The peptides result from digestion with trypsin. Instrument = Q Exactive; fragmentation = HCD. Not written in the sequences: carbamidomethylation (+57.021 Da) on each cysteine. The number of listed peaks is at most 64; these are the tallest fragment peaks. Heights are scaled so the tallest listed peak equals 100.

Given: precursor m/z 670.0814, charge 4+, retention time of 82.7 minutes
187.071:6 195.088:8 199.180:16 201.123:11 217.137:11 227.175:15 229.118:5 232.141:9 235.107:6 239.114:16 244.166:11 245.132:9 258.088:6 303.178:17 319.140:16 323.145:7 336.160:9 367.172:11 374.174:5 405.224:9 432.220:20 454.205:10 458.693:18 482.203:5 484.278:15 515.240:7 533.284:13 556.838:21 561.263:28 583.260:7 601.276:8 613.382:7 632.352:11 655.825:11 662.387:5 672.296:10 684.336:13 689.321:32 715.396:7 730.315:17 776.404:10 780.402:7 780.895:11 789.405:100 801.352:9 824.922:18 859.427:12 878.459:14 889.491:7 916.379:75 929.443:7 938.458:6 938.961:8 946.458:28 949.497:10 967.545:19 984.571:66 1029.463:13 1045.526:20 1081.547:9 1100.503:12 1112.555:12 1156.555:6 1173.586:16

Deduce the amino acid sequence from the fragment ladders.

Neutral mass 2676.296 Da (precursor m/z 670.0814, 4+).

y series | from C-terminus | start H2O + H+ (19.018):
y2 232.141: +213.123 = a gap that may be G + R, or N + V (this step gives no order)
y3 303.178: +71.037 = A
y4 432.220: +129.042 = E
y5 561.263: +129.043 = E
y6 689.321: +128.058 = Q
y8 859.427: +170.106 = a gap that may be A + V, or G + L/I (this step gives no order)
y9 946.458: +87.031 = S
y10 1045.526: +99.068 = V
y11 1173.586: +128.060 = Q
Gap from the last y ion to MH+: 1503.72 = residues not identified by this step

b ions, from the N-terminus, starting at a proton (1.007):
b2 239.114: +238.107 = a gap that may be H + T (this step gives no order)
b3 367.172: +128.058 = Q
b4 454.205: +87.033 = S
b5 601.276: +147.071 = F
b6 730.315: +129.039 = E
b7 801.352: +71.037 = A
b8 916.379: +115.027 = D
b9 1029.463: +113.084 = L/I
b10 1100.503: +71.040 = A

b 1100.503 plus y 1173.586 differs from the neutral mass plus two protons by 404.22 = residues not identified by this step

These steps get as far as (238.107 Da)QSFEADLA(404.22 Da)QVS(170.106 Da)QEEA(213.123 Da), leaving the gaps open. Each L may be isoleucine.

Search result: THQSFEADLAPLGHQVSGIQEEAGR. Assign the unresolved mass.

Gap 238.107 -> TH (238.107)
Gap 404.22 -> PLGH (404.217)
Gap 170.106 -> GI (170.106)
Gap 213.123 -> GR (213.123)
Whole peptide: calculated 2676.289 Da, measured 2676.296.

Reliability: 0.99
Ions assigned: y2+ at 232.141, y3+ at 303.178, y4+ at 432.220, y5+ at 561.263, y6+ at 689.321, y8+ at 859.427, y9+ at 946.458, y10+ at 1045.526, y11+ at 1173.586, y15++ at 789.405, y16++ at 824.922, y21++ at 1112.555, b2+ at 239.114, b3+ at 367.172, b4+ at 454.205, b5+ at 601.276, b6+ at 730.315, b7+ at 801.352, b8+ at 916.379, b8++ at 458.693, b9+ at 1029.463, b9++ at 515.240, b10+ at 1100.503, b12++ at 655.825, b13++ at 684.336, b18++ at 938.458, y6-NH3+ at 672.296, y6-H2O++ at 336.160, y11-NH3+ at 1156.555, y15-H2O++ at 780.402, y15-NH3++ at 780.895, b5-H2O+ at 583.260, int. AD at 187.071, int. GH at 195.088, int. DL-CO at 201.123, int. DL at 229.118, int. SF at 235.107, int. GHQ at 323.145, int. PLGH at 405.224, int. PLGHQ at 533.284, int. PLGHQV at 632.352, b18++ isotope at 938.961